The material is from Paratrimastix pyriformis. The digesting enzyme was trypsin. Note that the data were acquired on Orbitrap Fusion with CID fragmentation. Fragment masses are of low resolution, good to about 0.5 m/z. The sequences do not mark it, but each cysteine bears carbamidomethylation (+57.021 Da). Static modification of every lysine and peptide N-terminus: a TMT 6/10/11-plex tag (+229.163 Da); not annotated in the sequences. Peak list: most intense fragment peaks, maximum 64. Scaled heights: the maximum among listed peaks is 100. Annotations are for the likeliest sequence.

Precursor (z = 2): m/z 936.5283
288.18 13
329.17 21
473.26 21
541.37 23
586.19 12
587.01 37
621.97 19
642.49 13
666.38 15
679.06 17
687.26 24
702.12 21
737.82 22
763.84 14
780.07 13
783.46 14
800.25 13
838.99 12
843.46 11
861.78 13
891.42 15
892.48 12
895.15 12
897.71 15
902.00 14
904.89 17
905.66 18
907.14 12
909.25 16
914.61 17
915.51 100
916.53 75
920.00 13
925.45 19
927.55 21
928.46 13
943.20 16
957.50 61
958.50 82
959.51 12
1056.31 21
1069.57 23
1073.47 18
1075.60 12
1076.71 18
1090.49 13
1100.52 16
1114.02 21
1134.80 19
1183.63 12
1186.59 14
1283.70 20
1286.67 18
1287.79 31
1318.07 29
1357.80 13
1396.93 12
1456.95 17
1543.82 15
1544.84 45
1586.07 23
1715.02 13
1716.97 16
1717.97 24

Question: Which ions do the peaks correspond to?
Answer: 288.18 [y2 +LR] | 957.50 [y8] | 1286.67 [y11 +TID] | 1543.82 [y14 +SGL] | 329.17 [b1 +V] | 473.26 [b3 +SG] | 687.26 [b5 +LT] | 915.51 [b7 +ID] | 1075.60 [b8 +C] | 927.55 [parent-H2O²⁺] | 916.53 [b7+i]

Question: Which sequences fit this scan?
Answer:
  VSGLTIDCPALVELR | 0.99

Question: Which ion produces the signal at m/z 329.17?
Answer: Assignment for m/z 329.17: b1, i.e. the first residue (V), charge 1+.

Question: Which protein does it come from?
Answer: Uncharacterized protein (PAPYR_507, A0ABQ8UTT2), residues 351 to 365.

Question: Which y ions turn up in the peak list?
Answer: y2, y8, y11 and y14.